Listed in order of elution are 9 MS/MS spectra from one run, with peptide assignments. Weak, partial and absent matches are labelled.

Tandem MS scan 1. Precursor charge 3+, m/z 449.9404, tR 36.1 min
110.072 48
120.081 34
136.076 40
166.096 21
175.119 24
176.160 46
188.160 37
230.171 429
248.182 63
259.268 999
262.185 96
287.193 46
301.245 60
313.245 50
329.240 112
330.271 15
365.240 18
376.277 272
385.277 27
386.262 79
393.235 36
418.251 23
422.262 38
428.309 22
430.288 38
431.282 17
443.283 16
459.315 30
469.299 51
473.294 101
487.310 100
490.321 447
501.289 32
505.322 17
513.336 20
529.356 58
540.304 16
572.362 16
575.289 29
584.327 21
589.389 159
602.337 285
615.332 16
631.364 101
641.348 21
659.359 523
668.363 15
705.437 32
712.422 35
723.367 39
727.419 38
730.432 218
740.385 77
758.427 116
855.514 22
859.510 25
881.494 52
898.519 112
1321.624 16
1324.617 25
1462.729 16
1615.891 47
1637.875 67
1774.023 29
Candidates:
  [TMT6plex]-VGTDGVVNK[TMT6plex] isolated at M+1 [confident, 99%]
Chemical formula: C53[13C]8H105N13[15N]2O18
Calculated monoisotopic mass: 1345.7971 Da
Bond coverage: 8 of 8
Order not shown by the fragments: none
Peak identities:
110.072 48 ?
120.081 34 ?
136.076 40 ?
166.096 21 ?
175.119 24 ?
176.160 46 ?
188.160 37 ?
230.171 429 cleaved tag
248.182 63 ?
259.268 999 ?
262.185 96 ?
287.193 46 ?
301.245 60 a1
313.245 50 ?
329.240 112 b1
330.271 15 ?
365.240 18 ?
376.277 272 y1
385.277 27 ?
386.262 79 b2
393.235 36 ?
418.251 23 ?
422.262 38 ?
428.309 22 ?
430.288 38 ?
431.282 17 ?
443.283 16 ?
459.315 30 a3
469.299 51 b3-H2O
473.294 101 y2-NH3
487.310 100 b3
490.321 447 y2
501.289 32 ?
505.322 17 ?
513.336 20 ?
529.356 58 ?
540.304 16 ?
572.362 16 y3-NH3
575.289 29 ?
584.327 21 b4-H2O
589.389 159 y3
602.337 285 b4
615.332 16 ?
631.364 101 a5
641.348 21 b5-H2O
659.359 523 b5
668.363 15 ?
705.437 32 ?
712.422 35 ?
723.367 39 ?
727.419 38 ?
730.432 218 a6
740.385 77 ?
758.427 116 b6
855.514 22 ?
859.510 25 ?
881.494 52 ?
898.519 112 ?
1321.624 16 ?
1324.617 25 ?
1462.729 16 ?
1615.891 47 ?
1637.875 67 ?
1774.023 29 ?

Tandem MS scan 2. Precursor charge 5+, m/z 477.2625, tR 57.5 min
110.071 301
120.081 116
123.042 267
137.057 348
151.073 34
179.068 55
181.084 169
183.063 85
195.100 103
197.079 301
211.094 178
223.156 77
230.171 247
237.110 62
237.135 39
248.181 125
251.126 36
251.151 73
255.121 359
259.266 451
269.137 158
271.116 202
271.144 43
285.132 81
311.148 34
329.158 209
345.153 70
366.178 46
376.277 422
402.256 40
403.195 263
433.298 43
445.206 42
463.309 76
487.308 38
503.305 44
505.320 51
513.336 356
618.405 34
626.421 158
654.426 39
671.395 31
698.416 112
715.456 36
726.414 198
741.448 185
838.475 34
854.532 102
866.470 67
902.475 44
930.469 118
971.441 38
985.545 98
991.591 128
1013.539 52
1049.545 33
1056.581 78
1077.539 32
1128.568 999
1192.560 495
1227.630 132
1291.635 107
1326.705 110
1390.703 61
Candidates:
  [TMT6plex]-ARPGDM[Oxidation]GFDVVHLN[Deamidated]LHK[TMT6plex] isolated at M+1 [probable, 90%]
Chemical formula: C100[13C]8H171N27[15N]2O29S
Calculated monoisotopic mass: 2380.2727 Da
Bond coverage: 11 of 16
Order not shown by the fragments: A1-D5, M6-G7
Peak identities:
110.071 301 H immonium
120.081 116 F immonium
123.042 267 ?
137.057 348 ?
151.073 34 ?
179.068 55 ?
181.084 169 ?
183.063 85 ?
195.100 103 ?
197.079 301 ?
211.094 178 ?
223.156 77 ?
230.171 247 cleaved tag
237.110 62 ?
237.135 39 ?
248.181 125 ?
251.126 36 ?
251.151 73 ?
255.121 359 ?
259.266 451 ?
269.137 158 ?
271.116 202 ?
271.144 43 ?
285.132 81 ?
311.148 34 ?
329.158 209 ?
345.153 70 ?
366.178 46 int. HLN[Deamidated]
376.277 422 y1
402.256 40 ?
403.195 263 ?
433.298 43 ?
445.206 42 ?
463.309 76 ?
487.308 38 ?
503.305 44 ?
505.320 51 ?
513.336 356 y2
618.405 34 ?
626.421 158 y3
654.426 39 ?
671.395 31 ?
698.416 112 a5
715.456 36 ?
726.414 198 b5
741.448 185 y4
838.475 34 ?
854.532 102 y5
866.470 67 b7-CH4SO
902.475 44 a7
930.469 118 b7
971.441 38 ?
985.545 98 ?
991.591 128 y6
1013.539 52 b8-CH4SO
1049.545 33 a8
1056.581 78 ?
1077.539 32 b8
1128.568 999 b9-CH4SO
1192.560 495 b9
1227.630 132 b10-CH4SO
1291.635 107 b10
1326.705 110 b11-CH4SO
1390.703 61 b11

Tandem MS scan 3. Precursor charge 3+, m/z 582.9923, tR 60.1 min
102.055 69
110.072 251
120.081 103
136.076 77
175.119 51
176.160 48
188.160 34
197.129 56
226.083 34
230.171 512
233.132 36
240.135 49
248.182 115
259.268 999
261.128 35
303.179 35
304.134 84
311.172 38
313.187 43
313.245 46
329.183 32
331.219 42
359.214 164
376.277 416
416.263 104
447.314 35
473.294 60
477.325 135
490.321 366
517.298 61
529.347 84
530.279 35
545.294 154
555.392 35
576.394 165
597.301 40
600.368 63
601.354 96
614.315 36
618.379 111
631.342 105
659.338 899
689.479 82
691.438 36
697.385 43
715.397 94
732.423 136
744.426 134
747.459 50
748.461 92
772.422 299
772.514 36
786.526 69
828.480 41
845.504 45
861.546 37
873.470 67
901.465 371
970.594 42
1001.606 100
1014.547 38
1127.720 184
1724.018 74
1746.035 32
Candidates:
  [TMT6plex]-EWNIELNQNK[TMT6plex] isolated at M+1 [confident, 99%]
Chemical formula: C72[13C]8H126N18[15N]2O23
Calculated monoisotopic mass: 1744.9514 Da
Bond coverage: 9 of 9
Order not shown by the fragments: none
Peak identities:
102.055 69 E immonium
110.072 251 ?
120.081 103 ?
136.076 77 ?
175.119 51 ?
176.160 48 ?
188.160 34 ?
197.129 56 ?
226.083 34 ?
230.171 512 cleaved tag
233.132 36 ?
240.135 49 ?
248.182 115 ?
259.268 999 ?
261.128 35 ?
303.179 35 ?
304.134 84 ?
311.172 38 ?
313.187 43 ?
313.245 46 ?
329.183 32 ?
331.219 42 a1
359.214 164 b1
376.277 416 y1
416.263 104 ?
447.314 35 ?
473.294 60 y2-NH3
477.325 135 ?
490.321 366 y2
517.298 61 a2
529.347 84 ?
530.279 35 ?
545.294 154 b2
555.392 35 ?
576.394 165 ?
597.301 40 ?
600.368 63 y3-H2O
601.354 96 y3-NH3
614.315 36 ?
618.379 111 y3
631.342 105 a3
659.338 899 b3
689.479 82 ?
691.438 36 ?
697.385 43 ?
715.397 94 y4-NH3
732.423 136 y4
744.426 134 a4
747.459 50 ?
748.461 92 ?
772.422 299 b4
772.514 36 ?
786.526 69 ?
828.480 41 y5-NH3
845.504 45 y5
861.546 37 ?
873.470 67 a5
901.465 371 b5
970.594 42 ?
1001.606 100 ?
1014.547 38 b6
1127.720 184 ?
1724.018 74 ?
1746.035 32 ?

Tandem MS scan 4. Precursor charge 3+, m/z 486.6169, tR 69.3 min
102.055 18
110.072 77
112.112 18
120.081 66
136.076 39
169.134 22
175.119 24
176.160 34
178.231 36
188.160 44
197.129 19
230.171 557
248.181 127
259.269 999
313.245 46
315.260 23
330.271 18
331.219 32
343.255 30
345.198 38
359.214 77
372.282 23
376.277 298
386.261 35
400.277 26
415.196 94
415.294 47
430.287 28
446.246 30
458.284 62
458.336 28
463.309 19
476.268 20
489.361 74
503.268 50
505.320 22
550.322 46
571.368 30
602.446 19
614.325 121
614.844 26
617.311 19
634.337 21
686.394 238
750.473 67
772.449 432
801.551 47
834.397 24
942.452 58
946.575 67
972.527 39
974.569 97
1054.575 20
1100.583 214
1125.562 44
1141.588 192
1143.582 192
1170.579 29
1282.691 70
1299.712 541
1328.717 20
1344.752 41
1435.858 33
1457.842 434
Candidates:
  [TMT6plex]-EVIDVFQK[TMT6plex], carrying a sodium ion in place of a proton (+21.982 Da) at an undetermined site [unlikely, 35%]
Peak identities:
102.055 18 E immonium
110.072 77 ?
112.112 18 ?
120.081 66 F immonium
136.076 39 ?
169.134 22 ?
175.119 24 ?
176.160 34 ?
178.231 36 ?
188.160 44 ?
197.129 19 ?
230.171 557 cleaved tag
248.181 127 ?
259.269 999 ?
313.245 46 ?
315.260 23 ?
330.271 18 ?
331.219 32 a1
343.255 30 ?
345.198 38 ?
359.214 77 b1
372.282 23 ?
376.277 298 y1
386.261 35 ?
400.277 26 ?
415.196 94 ?
415.294 47 ?
430.287 28 a2
446.246 30 ?
458.284 62 b2
458.336 28 ?
463.309 19 ?
476.268 20 ?
489.361 74 ?
503.268 50 ?
505.320 22 ?
550.322 46 y7^2+
571.368 30 b3
602.446 19 ?
614.325 121 ?
614.844 26 ?
617.311 19 ?
634.337 21 ?
686.394 238 ?
750.473 67 y4
772.449 432 ?
801.551 47 ?
834.397 24 ?
942.452 58 ?
946.575 67 ?
972.527 39 ?
974.569 97 ?
1054.575 20 ?
1100.583 214 ?
1125.562 44 ?
1141.588 192 ?
1143.582 192 ?
1170.579 29 ?
1282.691 70 ?
1299.712 541 ?
1328.717 20 ?
1344.752 41 ?
1435.858 33 ?
1457.842 434 precursor

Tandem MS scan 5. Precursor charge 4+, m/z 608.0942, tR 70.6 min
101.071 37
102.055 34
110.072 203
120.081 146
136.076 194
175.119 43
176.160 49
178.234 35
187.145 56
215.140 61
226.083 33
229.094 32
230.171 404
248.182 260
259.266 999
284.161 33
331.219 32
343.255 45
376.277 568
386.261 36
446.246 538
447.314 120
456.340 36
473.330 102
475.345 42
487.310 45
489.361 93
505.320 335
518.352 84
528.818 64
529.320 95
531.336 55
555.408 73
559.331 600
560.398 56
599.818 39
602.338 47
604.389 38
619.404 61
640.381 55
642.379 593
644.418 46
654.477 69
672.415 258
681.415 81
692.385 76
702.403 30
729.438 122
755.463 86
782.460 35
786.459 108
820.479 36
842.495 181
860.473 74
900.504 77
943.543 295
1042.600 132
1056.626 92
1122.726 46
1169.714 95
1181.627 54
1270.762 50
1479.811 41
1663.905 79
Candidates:
  [TMT6plex]-TDLIGGNQETLLTSIHEK[TMT6plex] isolated at M+2 [confident, 98%]
Chemical formula: C100[13C]8H181N25[15N]2O35
Calculated monoisotopic mass: 2426.3422 Da
Bond coverage: 16 of 17
Order not shown by the fragments: Q8-E9
Peak identities:
101.071 37 Q immonium
102.055 34 E immonium
110.072 203 H immonium
120.081 146 ?
136.076 194 ?
175.119 43 ?
176.160 49 ?
178.234 35 ?
187.145 56 int. TL-CO
215.140 61 int. TL
226.083 33 ?
229.094 32 int. GGN
230.171 404 cleaved tag
248.182 260 ?
259.266 999 ?
284.161 33 ?
331.219 32 b1
343.255 45 ?
376.277 568 y1
386.261 36 ?
446.246 538 b2
447.314 120 ?
456.340 36 ?
473.330 102 ?
475.345 42 ?
487.310 45 y2-H2O
489.361 93 ?
505.320 335 y2
518.352 84 ?
528.818 64 y7^2+
529.320 95 y7^2+ isotope
531.336 55 a3
555.408 73 ?
559.331 600 b3
560.398 56 ?
599.818 39 ?
602.338 47 ?
604.389 38 ?
619.404 61 ?
640.381 55 ?
642.379 593 y3
644.418 46 a4
654.477 69 ?
672.415 258 b4
681.415 81 ?
692.385 76 ?
702.403 30 ?
729.438 122 b5
755.463 86 y4
782.460 35 ?
786.459 108 b6
820.479 36 ?
842.495 181 y5
860.473 74 ?
900.504 77 b7
943.543 295 y6
1042.600 132 ?
1056.626 92 y7
1122.726 46 ?
1169.714 95 y8
1181.627 54 ?
1270.762 50 y9
1479.811 41 ?
1663.905 79 ?

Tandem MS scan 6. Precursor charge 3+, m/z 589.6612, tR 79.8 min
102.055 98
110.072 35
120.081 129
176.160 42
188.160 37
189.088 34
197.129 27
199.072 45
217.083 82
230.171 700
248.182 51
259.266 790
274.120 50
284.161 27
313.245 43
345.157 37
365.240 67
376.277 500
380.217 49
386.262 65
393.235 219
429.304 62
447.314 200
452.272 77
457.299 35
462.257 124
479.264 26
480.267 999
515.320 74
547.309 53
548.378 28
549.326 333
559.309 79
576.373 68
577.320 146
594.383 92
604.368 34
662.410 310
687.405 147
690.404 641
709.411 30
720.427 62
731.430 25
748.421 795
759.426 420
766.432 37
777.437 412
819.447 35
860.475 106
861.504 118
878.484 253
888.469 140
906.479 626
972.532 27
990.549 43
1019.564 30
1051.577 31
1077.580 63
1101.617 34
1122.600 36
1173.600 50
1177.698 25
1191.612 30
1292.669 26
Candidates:
  [TMT6plex]-YSPISELGD[Dehydrated]FAK[TMT6plex] [likely, 65%]
Peak identities:
102.055 98 E immonium
110.072 35 ?
120.081 129 F immonium
176.160 42 ?
188.160 37 ?
189.088 34 int. SE-CO
197.129 27 ?
199.072 45 int. SE-H2O
217.083 82 int. SE
230.171 700 cleaved tag
248.182 51 ?
259.266 790 ?
274.120 50 ?
284.161 27 ?
313.245 43 ?
345.157 37 ?
365.240 67 a1
376.277 500 y1
380.217 49 ?
386.262 65 ?
393.235 219 b1
429.304 62 y2-H2O
447.314 200 y2
452.272 77 a2
457.299 35 ?
462.257 124 b2-H2O
479.264 26 ?
480.267 999 b2
515.320 74 ?
547.309 53 ?
548.378 28 ?
549.326 333 a3
559.309 79 b3-H2O
576.373 68 y3-H2O
577.320 146 b3
594.383 92 y3
604.368 34 ?
662.410 310 a4
687.405 147 ?
690.404 641 b4
709.411 30 ?
720.427 62 ?
731.430 25 ?
748.421 795 y5
759.426 420 b5-H2O
766.432 37 ?
777.437 412 b5
819.447 35 ?
860.475 106 ?
861.504 118 y6
878.484 253 a6
888.469 140 b6-H2O
906.479 626 b6
972.532 27 y7-H2O
990.549 43 y7
1019.564 30 b7
1051.577 31 ?
1077.580 63 y8
1101.617 34 ?
1122.600 36 ?
1173.600 50 b9
1177.698 25 ?
1191.612 30 ?
1292.669 26 ?

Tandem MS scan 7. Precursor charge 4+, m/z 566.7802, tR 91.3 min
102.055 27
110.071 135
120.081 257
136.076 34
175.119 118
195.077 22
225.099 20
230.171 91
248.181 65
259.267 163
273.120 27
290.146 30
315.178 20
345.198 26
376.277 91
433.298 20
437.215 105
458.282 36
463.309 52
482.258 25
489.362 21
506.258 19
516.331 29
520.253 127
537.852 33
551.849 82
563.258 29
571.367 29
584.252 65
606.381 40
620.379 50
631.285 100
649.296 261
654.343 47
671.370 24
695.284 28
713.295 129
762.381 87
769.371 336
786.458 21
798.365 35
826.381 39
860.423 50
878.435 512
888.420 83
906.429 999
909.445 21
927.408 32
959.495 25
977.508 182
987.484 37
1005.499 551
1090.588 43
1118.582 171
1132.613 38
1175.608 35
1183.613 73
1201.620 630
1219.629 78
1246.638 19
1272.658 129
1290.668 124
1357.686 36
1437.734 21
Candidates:
  [TMT6plex]-DHTADHVITAFIEM[Oxidation]FDR isolated at M+1 [confident, 99%]
Chemical formula: C97[13C]4H152N25[15N]O31S
Calculated monoisotopic mass: 2262.0942 Da
Bond coverage: 15 of 16
Order not shown by the fragments: T3-A4
Peak identities:
102.055 27 E immonium
110.071 135 H immonium
120.081 257 F immonium
136.076 34 ?
175.119 118 y1
195.077 22 ?
225.099 20 ?
230.171 91 cleaved tag
248.181 65 ?
259.267 163 ?
273.120 27 y2-NH3
290.146 30 y2
315.178 20 ?
345.198 26 b1
376.277 91 ?
433.298 20 ?
437.215 105 y3
458.282 36 ?
463.309 52 ?
482.258 25 b2
489.362 21 ?
506.258 19 ?
516.331 29 ?
520.253 127 y4-CH4SO
537.852 33 ?
551.849 82 ?
563.258 29 ?
571.367 29 ?
584.252 65 y4
606.381 40 ?
620.379 50 ?
631.285 100 ?
649.296 261 y5-CH4SO
654.343 47 b4
671.370 24 ?
695.284 28 y5-H2O
713.295 129 y5
762.381 87 y6-CH4SO
769.371 336 b5
786.458 21 ?
798.365 35 ?
826.381 39 y6
860.423 50 ?
878.435 512 a6
888.420 83 b6-H2O
906.429 999 b6
909.445 21 y7-CH4SO
927.408 32 ?
959.495 25 ?
977.508 182 a7
987.484 37 b15^2+
1005.499 551 b7
1090.588 43 a8
1118.582 171 b8
1132.613 38 ?
1175.608 35 ?
1183.613 73 ?
1201.620 630 b9-H2O
1219.629 78 b9
1246.638 19 ?
1272.658 129 b10-H2O
1290.668 124 b10
1357.686 36 y11
1437.734 21 b11

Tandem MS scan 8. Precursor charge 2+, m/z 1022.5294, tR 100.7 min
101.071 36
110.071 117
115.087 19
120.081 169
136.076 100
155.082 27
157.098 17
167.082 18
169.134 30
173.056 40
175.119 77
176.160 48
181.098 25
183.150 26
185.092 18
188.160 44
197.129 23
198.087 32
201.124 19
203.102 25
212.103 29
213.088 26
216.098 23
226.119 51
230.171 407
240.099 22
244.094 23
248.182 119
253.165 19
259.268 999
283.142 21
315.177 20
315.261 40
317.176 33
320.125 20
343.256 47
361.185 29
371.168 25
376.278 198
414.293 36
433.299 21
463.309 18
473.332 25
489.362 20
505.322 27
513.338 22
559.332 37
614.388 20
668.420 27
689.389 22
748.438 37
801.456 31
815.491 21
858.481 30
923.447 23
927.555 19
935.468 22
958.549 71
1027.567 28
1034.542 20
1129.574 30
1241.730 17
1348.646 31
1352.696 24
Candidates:
  [TMT6plex]-LAYN[Deamidated]ENVFDEAFILR [possible, 50%]
Peak identities:
101.071 36 ?
110.071 117 ?
115.087 19 ?
120.081 169 F immonium
136.076 100 Y immonium
155.082 27 ?
157.098 17 ?
167.082 18 ?
169.134 30 ?
173.056 40 ?
175.119 77 y1
176.160 48 ?
181.098 25 ?
183.150 26 ?
185.092 18 ?
188.160 44 ?
197.129 23 ?
198.087 32 ?
201.124 19 ?
203.102 25 ?
212.103 29 ?
213.088 26 ?
216.098 23 ?
226.119 51 ?
230.171 407 cleaved tag
240.099 22 ?
244.094 23 ?
248.182 119 ?
253.165 19 ?
259.268 999 ?
283.142 21 ?
315.177 20 ?
315.261 40 a1
317.176 33 ?
320.125 20 ?
343.256 47 b1
361.185 29 ?
371.168 25 ?
376.278 198 ?
414.293 36 b2
433.299 21 ?
463.309 18 ?
473.332 25 ?
489.362 20 ?
505.322 27 ?
513.338 22 ?
559.332 37 ?
614.388 20 ?
668.420 27 ?
689.389 22 ?
748.438 37 y6
801.456 31 ?
815.491 21 ?
858.481 30 ?
923.447 23 ?
927.555 19 ?
935.468 22 b6
958.549 71 ?
1027.567 28 ?
1034.542 20 b7
1129.574 30 ?
1241.730 17 ?
1348.646 31 ?
1352.696 24 y11

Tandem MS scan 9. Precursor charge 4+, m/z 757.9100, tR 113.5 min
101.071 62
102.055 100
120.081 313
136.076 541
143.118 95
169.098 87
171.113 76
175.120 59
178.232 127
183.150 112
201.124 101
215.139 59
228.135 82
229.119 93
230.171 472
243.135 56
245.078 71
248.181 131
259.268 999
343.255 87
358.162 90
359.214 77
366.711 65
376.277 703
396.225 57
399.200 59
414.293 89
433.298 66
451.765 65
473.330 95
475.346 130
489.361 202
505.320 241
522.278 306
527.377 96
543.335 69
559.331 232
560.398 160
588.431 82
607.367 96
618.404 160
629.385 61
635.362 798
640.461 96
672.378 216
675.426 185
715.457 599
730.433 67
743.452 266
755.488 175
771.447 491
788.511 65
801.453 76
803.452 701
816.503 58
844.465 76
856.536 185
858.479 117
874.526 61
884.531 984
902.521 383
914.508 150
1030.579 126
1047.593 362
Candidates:
  [TMT6plex]-ALEEVIYFASYVVTDPAN[Deamidated]TPLEK[TMT6plex] [likely, 70%]
  [TMT6plex]-ALEEVIYFASYVVTDPANTPLEK[TMT6plex] isolated at M+1 [unlikely, 20%]
Peak identities (first sequence):
101.071 62 ?
102.055 100 E immonium
120.081 313 F immonium
136.076 541 Y immonium
143.118 95 ?
169.098 87 ?
171.113 76 ?
175.120 59 ?
178.232 127 ?
183.150 112 ?
201.124 101 ?
215.139 59 ?
228.135 82 ?
229.119 93 ?
230.171 472 cleaved tag
243.135 56 ?
245.078 71 ?
248.181 131 ?
259.268 999 ?
343.255 87 ?
358.162 90 int. EEV
359.214 77 ?
366.711 65 ?
376.277 703 y1
396.225 57 ?
399.200 59 ?
414.293 89 b2
433.298 66 ?
451.765 65 ?
473.330 95 ?
475.346 130 ?
489.361 202 ?
505.320 241 y2
522.278 306 ?
527.377 96 ?
543.335 69 b3
559.331 232 ?
560.398 160 ?
588.431 82 ?
607.367 96 ?
618.404 160 y3
629.385 61 ?
635.362 798 ?
640.461 96 ?
672.378 216 b4
675.426 185 ?
715.457 599 y4
730.433 67 ?
743.452 266 a5
755.488 175 ?
771.447 491 b5
788.511 65 ?
801.453 76 ?
803.452 701 ?
816.503 58 y5
844.465 76 ?
856.536 185 a6
858.479 117 ?
874.526 61 ?
884.531 984 b6
902.521 383 ?
914.508 150 y6-NH3
1030.579 126 ?
1047.593 362 b7

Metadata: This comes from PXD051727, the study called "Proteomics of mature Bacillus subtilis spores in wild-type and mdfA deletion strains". The sample is from Bacillus subtilis PY79. The sample: strain: PY79; material: mature spores; extract: high pH reversed-phase peptide fraction; fraction: 4. Digest: trypsin. Source instrument: Orbitrap Fusion.